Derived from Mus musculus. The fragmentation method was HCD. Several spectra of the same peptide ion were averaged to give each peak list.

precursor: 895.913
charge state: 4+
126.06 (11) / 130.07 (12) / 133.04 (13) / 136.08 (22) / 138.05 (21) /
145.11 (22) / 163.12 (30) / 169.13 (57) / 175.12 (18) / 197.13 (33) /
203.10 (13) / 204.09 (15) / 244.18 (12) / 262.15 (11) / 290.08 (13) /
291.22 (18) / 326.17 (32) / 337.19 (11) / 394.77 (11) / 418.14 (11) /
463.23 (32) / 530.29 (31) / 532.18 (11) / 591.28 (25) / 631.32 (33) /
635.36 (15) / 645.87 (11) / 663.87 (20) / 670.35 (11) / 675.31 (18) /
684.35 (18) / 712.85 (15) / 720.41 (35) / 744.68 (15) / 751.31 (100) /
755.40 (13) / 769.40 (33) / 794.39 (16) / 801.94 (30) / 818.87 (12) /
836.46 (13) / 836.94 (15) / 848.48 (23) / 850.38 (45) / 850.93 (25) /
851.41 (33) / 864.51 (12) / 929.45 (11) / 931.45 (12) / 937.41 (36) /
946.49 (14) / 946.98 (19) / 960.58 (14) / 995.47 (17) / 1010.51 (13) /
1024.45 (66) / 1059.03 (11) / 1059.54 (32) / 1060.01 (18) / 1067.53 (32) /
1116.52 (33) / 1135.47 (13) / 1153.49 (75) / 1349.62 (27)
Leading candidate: [+144.1021]-VSGQDSK[+144.1021]S[+79.9663]PLGLYC[+57.0215]EQNPVESSVC[+57.0215]QSNSR
Estimated probability: 75%
Other contenders: [+144.1021]-VSGQDS[+79.9663]K[+144.1021]SPLGLYC[+57.0215]EQNPVESSVC[+57.0215]QSNSR - 20%
Too few site-determining ions to place the modification firmly.
Matched peaks for the first candidate:
C(cam) immonium	133.04
Y immonium	136.08
cleaved tag	145.11
PV-28 internal	169.13
y1	175.12
PV internal	197.13
b1	244.18
y2	262.15
C[+57.0215]E internal	290.08
PVE internal	326.17
C[+57.0215]EQ internal	418.14
y4	463.23
b8-98^2+	530.29
C[+57.0215]EQN internal	532.18
y5	591.28
b5	631.32
b10-98^2+	635.36
b11-98^2+	663.87
y12^2+	675.31
b10^2+	684.35
b11^2+	712.85
b12-98^2+	720.41
y6	751.31
b12^2+	769.40
b13-98^2+	801.94
y7	850.38
b13^2+	850.93
y8	937.41
b15-98^2+	946.49
b15-98^2+ iso1	946.98
b15^2+	995.47
b16-98^2+	1010.51
y9	1024.45
b17-98^2+	1067.53
b17^2+	1116.52
y10	1153.49
y12	1349.62